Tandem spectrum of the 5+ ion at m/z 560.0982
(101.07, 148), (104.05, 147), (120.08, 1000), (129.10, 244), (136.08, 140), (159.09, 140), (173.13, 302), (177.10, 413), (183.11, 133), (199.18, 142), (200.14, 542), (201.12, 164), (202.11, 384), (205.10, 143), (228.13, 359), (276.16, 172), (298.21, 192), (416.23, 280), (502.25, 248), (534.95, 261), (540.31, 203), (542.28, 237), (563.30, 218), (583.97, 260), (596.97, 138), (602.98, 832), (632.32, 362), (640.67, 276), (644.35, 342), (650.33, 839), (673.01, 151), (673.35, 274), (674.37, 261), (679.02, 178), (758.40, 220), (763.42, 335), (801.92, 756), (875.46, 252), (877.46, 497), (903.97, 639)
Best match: KGMVFSINLGFSDLTNKEGKKPEEK - 0.99
Mods: none; Elemental formula: C124H202N32O39S; Mass error: +0.7 ppm; Intensity explained: 80%; Cleavages seen: 12 of 24; Protein's organism: Homo sapiens; Measured neutral mass: 2795.455 Da; Residues whose order the peaks leave open: K1-V4, D13-L14, T15-K21, P22-E23, E24-K25
Peak annotations: imm M 104.05, imm F 120.08, y1-H2O 129.10, internal SI-CO 173.13, internal GF-CO 177.10, internal SI-H2O 183.11, internal IN-CO 200.14, internal SI 201.12, internal GF 205.10, internal IN 228.13, y2 276.16, b4 416.23, y4 502.25, y14+++ 534.95, b5 563.30, y15+++ 583.97, y16+++ 602.98, b6-H2O 632.32, y17+++ 640.67, y11++ 644.35, b6 650.33, y13++ 758.40, b7 763.42, y14++ 801.92, y15++ 875.46, b8 877.46, y16++ 903.97

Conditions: The sample comes from Homo sapiens. Sample details: strain: Jurkat; extract: K-GG peptide immunoprecipitation; method: SILAC triple labelling (light/medium/heavy), basic reversed-phase fractionation; fraction: basic reversed-phase fraction 8. Protease used: trypsin. Ion dissociation was performed by HCD.